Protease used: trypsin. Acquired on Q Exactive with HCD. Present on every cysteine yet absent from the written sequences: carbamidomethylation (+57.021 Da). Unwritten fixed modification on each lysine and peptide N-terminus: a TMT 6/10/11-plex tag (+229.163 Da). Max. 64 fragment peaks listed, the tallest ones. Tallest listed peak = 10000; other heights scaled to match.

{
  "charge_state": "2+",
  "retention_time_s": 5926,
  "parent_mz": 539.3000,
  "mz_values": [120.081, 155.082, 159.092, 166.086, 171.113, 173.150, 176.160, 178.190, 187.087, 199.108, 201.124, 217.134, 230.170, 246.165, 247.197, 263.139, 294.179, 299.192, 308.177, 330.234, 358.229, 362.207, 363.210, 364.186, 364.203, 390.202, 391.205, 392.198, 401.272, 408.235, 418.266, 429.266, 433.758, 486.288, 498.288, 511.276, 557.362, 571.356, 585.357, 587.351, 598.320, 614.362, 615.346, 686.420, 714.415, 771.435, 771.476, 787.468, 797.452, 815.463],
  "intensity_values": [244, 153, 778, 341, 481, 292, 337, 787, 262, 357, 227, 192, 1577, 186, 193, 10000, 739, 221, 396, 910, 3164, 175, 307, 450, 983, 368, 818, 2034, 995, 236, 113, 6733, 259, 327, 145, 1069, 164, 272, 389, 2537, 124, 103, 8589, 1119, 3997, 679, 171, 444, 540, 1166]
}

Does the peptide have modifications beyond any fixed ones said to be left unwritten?
Nope.

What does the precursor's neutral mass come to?
1076.585 Da, found by subtracting 1.00728 from the m/z and multiplying the difference by 2.

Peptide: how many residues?
The peptide is 7 residues long.

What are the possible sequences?
1. QAWVTPF, 99%

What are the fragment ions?
Imm-F (120.08), Imm-W (159.09), y1 (166.09), internal TP-CO (171.11), internal TP (199.11), internal VT (201.12), whole tag (230.17), y2 (263.14), a1 (330.23), b1 (358.23), y3 (364.19), a2 (401.27), b2 (429.27), a3 (587.35), b3-NH3 (598.32), b3 (615.35), a4 (686.42), b4 (714.42), a5 (787.47), b5-H2O (797.45), b5 (815.46)